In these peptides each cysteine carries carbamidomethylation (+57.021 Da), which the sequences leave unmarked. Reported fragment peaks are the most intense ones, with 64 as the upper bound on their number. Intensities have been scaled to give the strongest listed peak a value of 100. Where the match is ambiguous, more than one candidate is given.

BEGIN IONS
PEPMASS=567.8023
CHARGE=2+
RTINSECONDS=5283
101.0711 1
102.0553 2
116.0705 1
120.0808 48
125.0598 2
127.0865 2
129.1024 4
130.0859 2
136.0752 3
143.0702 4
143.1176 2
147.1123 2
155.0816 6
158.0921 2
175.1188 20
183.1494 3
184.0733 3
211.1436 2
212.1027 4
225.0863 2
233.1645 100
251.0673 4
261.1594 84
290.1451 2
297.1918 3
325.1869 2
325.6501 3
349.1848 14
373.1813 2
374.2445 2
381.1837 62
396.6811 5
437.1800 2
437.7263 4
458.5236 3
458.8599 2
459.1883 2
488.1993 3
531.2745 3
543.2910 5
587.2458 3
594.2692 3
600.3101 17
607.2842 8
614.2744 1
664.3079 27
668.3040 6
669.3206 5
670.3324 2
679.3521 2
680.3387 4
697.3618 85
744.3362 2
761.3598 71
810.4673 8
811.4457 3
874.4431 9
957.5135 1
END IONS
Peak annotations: {"175.1188": "y1 +R", "290.1451": "y2 +D", "437.1800": "y3 +M(ox)", "607.2842": "y5 +GL", "664.3079": "y6 +G", "761.3598": "y7 +P", "381.1837": "y7²⁺", "874.4431": "y8 +L", "437.7263": "y8²⁺", "261.1594": "b2 +LF", "374.2445": "b3 +L", "158.0921": "y1-NH3", "373.1813": "y3-CH4SO", "543.2910": "y5-CH4SO", "600.3101": "y6-CH4SO", "697.3618": "y7-CH4SO", "744.3362": "y7-NH3", "349.1848": "y7-CH4SO²⁺", "957.5135": "y9-CH4SO", "233.1645": "a2", "127.0865": "int(PG-CO)", "155.0816": "int(PG)", "183.1494": "int(LP-CO)", "211.1436": "int(LP)", "212.1027": "int(PGG)", "325.1869": "int(LPGG)", "587.2458": "int(PGGLM(ox)D)", "120.0808": "immonium F"}
Call: LFLPGGLM(ox)DR (very high)
Intensity explained: 87%
Bond coverage: 7 of 9
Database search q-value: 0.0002
Protein match: Chlorophyll a-b binding protein, chloroplastic (D9Q98_000506, A0A9D4TYD8)
Residues: 61-70
Organism: Chlorella vulgaris
Precursor neutral mass: 1133.590 Da
Residues whose order the peaks leave open: L1-F2, G6-L7

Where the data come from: The sample was obtained from Chlorella vulgaris. Sample details: material: whole cells; treatment: spark discharge; extract: pellet; time: directly processed. The peptides come from proteins digested with trypsin. Instrument used: Q Exactive. Fragmentation used: HCD.